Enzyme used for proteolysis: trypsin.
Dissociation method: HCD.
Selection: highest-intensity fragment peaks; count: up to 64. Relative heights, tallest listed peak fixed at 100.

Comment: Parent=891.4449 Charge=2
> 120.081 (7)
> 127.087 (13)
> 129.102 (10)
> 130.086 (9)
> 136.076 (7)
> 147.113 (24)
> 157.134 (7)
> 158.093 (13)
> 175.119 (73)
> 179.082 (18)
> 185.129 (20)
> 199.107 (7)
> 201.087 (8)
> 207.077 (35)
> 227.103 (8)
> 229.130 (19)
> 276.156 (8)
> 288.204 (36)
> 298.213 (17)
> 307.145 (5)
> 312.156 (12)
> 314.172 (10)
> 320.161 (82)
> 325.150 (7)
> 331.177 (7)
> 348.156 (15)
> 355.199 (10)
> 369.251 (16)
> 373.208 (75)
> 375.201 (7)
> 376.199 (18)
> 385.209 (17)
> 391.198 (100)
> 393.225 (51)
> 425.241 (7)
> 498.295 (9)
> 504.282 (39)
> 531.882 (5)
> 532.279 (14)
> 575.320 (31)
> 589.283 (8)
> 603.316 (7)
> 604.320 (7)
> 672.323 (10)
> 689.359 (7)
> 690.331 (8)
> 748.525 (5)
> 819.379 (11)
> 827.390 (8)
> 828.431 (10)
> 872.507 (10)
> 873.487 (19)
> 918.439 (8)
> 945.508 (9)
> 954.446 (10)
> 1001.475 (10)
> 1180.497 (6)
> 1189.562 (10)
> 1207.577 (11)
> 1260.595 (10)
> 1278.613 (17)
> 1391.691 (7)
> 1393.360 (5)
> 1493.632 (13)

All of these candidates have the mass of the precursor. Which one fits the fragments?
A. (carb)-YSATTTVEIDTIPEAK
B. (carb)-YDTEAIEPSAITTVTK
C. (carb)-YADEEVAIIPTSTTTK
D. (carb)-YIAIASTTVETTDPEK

D, peptide (carb)-YIAIASTTVETTDPEK.

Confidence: firm
Peak labels:
y1-H2O 129.102
y1-NH3 130.086
imm Y 136.076
y1 147.113
int(IA-CO) 157.134
a1 179.082
int(IA) 185.129
int(PE-CO) 199.107
b1 207.077
int(PE) 227.103
y2 276.156
int(IAI) 298.213
b2 320.161
y3-H2O 355.199
int(IAIA) 369.251
y3 373.208
b3 391.198
b4 504.282
b5 575.320
y5 589.283
y6-H2O 672.323
y6 690.331
y7 819.379
y8 918.439
b9-H2O 945.508
y9-H2O 1001.475
y11-H2O 1189.562
y11 1207.577
y12-H2O 1260.595
y12 1278.613
y13 1391.691